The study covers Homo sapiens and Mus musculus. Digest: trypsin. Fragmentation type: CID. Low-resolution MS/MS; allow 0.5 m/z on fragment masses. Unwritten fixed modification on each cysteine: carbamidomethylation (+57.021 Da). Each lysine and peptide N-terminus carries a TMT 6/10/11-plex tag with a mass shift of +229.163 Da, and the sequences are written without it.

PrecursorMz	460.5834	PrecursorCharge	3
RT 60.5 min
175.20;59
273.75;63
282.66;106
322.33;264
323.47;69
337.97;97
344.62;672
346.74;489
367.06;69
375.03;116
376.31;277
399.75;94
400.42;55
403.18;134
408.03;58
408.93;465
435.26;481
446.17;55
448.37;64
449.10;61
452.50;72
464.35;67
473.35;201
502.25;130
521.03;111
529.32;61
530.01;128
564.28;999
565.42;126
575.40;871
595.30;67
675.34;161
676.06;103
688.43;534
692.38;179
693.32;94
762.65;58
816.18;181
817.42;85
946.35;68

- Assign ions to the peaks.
  * 175.20 = y1
* 273.75 = y4-18^2
* 282.66 = y4^2
* 322.33 = y2
* 337.97 = y5-18^2
* 344.62 = b4^2
* 346.74 = y5^2
* 399.75 = b5-18^2
* 403.18 = y6^2
* 408.93 = b5^2
* 435.26 = y3
* 464.35 = b6-18^2
* 473.35 = b6^2
* 502.25 = y8-18^2
* 521.03 = b7-18^2
* 530.01 = b7^2
* 564.28 = y4
* 565.42 = y4 13C
* 575.40 = b3
* 675.34 = y5-17
* 688.43 = b4
* 692.38 = y5
* 693.32 = y5 13C

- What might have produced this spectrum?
  * ETDLQELFR (firm, 99%)